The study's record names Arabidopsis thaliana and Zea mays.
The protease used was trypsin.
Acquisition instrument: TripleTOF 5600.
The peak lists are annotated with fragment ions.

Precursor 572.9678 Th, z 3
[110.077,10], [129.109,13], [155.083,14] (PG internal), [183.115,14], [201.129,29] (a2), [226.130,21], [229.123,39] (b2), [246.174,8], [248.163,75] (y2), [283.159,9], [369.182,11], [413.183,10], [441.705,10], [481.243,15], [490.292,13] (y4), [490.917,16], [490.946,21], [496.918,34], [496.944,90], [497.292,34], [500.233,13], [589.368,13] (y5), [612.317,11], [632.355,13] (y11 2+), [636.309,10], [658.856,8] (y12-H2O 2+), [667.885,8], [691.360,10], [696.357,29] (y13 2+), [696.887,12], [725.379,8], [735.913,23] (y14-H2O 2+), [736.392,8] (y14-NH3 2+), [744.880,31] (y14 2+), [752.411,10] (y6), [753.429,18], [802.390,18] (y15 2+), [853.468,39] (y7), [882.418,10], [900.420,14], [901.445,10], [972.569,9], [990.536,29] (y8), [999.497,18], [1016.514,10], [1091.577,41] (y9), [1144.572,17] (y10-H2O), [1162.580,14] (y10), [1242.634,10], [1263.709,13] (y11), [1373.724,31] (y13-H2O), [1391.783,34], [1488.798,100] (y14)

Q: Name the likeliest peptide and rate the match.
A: LDPGATATHTYVLETK
Estimated confidence: 99%

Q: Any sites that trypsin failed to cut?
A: No.

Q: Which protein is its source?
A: Translocon-associated protein subunit beta (Zm00014a_041931, A0A317YHJ8, Zea mays), residues 99 to 114; the same sequence is also encoded elsewhere (other genes: 3).